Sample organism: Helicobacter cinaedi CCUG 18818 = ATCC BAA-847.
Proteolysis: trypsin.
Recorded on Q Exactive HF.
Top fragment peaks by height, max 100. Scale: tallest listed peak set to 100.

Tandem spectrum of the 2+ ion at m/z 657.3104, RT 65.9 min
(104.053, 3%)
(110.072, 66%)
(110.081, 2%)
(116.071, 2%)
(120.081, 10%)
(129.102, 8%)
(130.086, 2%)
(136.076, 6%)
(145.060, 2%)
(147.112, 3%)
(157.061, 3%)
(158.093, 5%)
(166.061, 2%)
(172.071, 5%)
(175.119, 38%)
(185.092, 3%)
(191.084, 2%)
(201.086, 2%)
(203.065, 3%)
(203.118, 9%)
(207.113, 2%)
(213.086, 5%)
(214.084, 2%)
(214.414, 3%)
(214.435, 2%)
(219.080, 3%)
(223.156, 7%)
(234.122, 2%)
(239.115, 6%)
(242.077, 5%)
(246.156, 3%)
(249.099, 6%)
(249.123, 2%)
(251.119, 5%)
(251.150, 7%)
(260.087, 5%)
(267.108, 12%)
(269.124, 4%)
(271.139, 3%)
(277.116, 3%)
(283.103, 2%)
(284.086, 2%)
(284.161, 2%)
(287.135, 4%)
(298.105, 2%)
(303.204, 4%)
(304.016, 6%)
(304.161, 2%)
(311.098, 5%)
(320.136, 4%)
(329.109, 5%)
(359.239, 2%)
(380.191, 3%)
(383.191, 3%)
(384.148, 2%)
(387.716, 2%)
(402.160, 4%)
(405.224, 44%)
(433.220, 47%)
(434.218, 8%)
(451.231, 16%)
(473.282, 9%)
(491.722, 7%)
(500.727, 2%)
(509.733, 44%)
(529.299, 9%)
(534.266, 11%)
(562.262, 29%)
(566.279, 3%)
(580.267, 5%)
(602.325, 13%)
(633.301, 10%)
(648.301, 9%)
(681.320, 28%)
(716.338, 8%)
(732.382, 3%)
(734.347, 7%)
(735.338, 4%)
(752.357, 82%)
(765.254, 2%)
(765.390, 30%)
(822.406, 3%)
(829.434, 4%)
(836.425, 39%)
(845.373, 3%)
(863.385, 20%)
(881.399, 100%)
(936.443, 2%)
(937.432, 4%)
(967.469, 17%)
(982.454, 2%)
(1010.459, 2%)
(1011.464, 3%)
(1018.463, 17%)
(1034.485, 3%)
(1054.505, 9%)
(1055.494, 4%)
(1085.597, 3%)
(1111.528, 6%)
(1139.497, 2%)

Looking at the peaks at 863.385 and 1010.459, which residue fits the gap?
The observed gap, 147.074, agrees with the residue mass of phenylalanine (F), 147.068.

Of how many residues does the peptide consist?
A total of 11 residues.

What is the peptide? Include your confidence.
[-17.0265]-QALHEATEFER - 0.99

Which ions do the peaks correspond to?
{"y7": 881.399, "y6": 752.357, "imm H": 110.072, "b4": 433.220, "y8(2+)": 509.733, "a4": 405.224, "y1": 175.119, "b5": 562.262, "y5": 681.320, "b8": 863.385, "y8": 1018.463, "y3": 451.231, "internal-HE": 267.108, "a5": 534.266, "b6": 633.301, "imm F": 120.081, "precursor-H2O(2+)": 648.301, "b7-H2O": 716.338, "internal-LH-CO": 223.156, "internal-LH": 251.150, "b7": 734.347, "internal-HE-H2O": 249.099, "internal-HE-CO": 239.115, "y4": 580.267, "y1-NH3": 158.093, "y6-NH3": 735.338, "y2-NH3": 287.135, "internal-EF": 277.116, "b8-H2O": 845.373, "b9+i": 1011.464, "internal-LHE": 380.191, "y9(2+)": 566.279, "internal-EA": 201.086, "b9": 1010.459, "internal-EF-CO": 249.123, "y8-H2O(2+)": 500.727, "b10": 1139.497, "y2": 304.161}

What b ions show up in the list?
b4, b5, b6, b7, b8, b9 and b10.

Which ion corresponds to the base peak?
Peak at m/z 881.399, assigned y7: the last 7 residues (EATEFER), charge 1+.

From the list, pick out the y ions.
y1, y2, y3, y4, y5, y6, y7, y8 and y9.

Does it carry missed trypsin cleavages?
Missed sites: 0.